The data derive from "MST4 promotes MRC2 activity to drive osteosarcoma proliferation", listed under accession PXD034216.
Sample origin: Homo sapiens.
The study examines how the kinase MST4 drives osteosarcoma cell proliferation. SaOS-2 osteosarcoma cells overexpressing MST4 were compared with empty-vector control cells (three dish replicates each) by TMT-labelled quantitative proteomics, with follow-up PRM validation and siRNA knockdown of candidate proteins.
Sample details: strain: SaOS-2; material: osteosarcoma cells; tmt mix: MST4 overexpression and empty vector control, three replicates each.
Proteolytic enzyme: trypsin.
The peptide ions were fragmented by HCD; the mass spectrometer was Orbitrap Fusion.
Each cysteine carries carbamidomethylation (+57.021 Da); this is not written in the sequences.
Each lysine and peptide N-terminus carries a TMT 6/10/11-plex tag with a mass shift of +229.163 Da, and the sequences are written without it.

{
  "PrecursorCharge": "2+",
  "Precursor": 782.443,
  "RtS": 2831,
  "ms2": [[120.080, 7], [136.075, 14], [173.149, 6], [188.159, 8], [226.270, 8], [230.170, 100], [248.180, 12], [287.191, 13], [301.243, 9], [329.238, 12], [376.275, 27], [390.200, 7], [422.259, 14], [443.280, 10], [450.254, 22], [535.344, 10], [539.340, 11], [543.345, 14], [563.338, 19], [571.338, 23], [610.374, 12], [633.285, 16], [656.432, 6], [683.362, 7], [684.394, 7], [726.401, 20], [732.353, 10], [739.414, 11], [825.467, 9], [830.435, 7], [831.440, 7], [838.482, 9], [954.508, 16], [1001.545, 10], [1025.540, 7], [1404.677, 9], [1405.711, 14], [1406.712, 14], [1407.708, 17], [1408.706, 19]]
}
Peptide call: GYIYVEAYK
Certainty: 99%
Lower-ranked matches: nothing close
Modified residues: only the fixed ones
Formula: C70[13C]8H116N12[15N]2O19
Matched intensity: 56%
Bond coverage: 8 of 8
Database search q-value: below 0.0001
Source protein: Transcription elongation factor SPT5 (SUPT5H, O00267)
Protein positions: 223-231
Order not fixed by the main ion series: none
Peaks accounted for: 376.275 is y1 +K, 539.340 is y2 +Y, 610.374 is y3 +A, 739.414 is y4 +E, 838.482 is y5 +V, 1001.545 is y6 +Y, 287.191 is b1 +G, 450.254 is b2 +Y, 563.338 is b3 +I, 726.401 is b4 +Y, 825.467 is b5 +V, 954.508 is b6 +E, 1025.540 is b7 +A, 422.259 is a2, 535.344 is a3, 136.075 is immonium Y, 230.170 is tag ion